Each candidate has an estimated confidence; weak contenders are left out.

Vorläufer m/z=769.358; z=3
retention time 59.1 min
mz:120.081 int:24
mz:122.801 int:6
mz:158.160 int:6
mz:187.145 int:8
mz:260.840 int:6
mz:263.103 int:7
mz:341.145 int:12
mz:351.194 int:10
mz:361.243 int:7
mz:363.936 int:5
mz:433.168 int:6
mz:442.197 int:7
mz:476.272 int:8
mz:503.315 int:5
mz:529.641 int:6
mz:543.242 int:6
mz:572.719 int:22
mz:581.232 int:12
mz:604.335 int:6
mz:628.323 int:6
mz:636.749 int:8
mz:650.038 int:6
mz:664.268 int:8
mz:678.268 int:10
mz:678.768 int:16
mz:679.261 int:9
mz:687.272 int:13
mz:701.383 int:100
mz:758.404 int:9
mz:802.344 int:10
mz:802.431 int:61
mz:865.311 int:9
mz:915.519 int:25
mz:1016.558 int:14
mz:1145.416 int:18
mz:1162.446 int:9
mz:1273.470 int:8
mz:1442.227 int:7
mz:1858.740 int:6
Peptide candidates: {"QSGNDHSSSFDQTLTPQDTLK": "strong"}
Mods: none
Chemical formula: C95H148N28O39
Calculated monoisotopic mass: 2305.0458 Da
Explained intensity: 69%
Bonds covered: 8 of 20
Organism: Trichoplusia ni
Ion assignments:
mz:120.081 int:24 immonium F
mz:122.801 int:6 unknown
mz:158.160 int:6 unknown
mz:187.145 int:8 unknown
mz:260.840 int:6 unknown
mz:263.103 int:7 internal FD
mz:341.145 int:12 internal PQD
mz:351.194 int:10 y6++
mz:361.243 int:7 y3
mz:363.936 int:5 unknown
mz:433.168 int:6 unknown
mz:442.197 int:7 internal TPQD
mz:476.272 int:8 y4
mz:503.315 int:5 unknown
mz:529.641 int:6 unknown
mz:543.242 int:6 unknown
mz:572.719 int:22 b11-H2O++
mz:581.232 int:12 unknown
mz:604.335 int:6 y5
mz:628.323 int:6 unknown
mz:636.749 int:8 b12-H2O++
mz:650.038 int:6 unknown
mz:664.268 int:8 unknown
mz:678.268 int:10 unknown
mz:678.768 int:16 unknown
mz:679.261 int:9 unknown
mz:687.272 int:13 b13-H2O++
mz:701.383 int:100 y6
mz:758.404 int:9 unknown
mz:802.344 int:10 unknown
mz:802.431 int:61 y7
mz:865.311 int:9 unknown
mz:915.519 int:25 y8
mz:1016.558 int:14 y9
mz:1145.416 int:18 b11-NH3
mz:1162.446 int:9 b11
mz:1273.470 int:8 b12-NH3
mz:1442.227 int:7 unknown
mz:1858.740 int:6 unknown

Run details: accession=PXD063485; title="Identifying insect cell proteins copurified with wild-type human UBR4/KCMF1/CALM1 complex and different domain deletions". Sample from Trichoplusia ni. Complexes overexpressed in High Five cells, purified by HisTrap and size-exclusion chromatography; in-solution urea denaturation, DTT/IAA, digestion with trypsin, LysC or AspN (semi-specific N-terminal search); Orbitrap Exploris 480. Digestion enzyme: trypsin. Acquisition details: instrument Orbitrap Exploris 480, fragmentation HCD.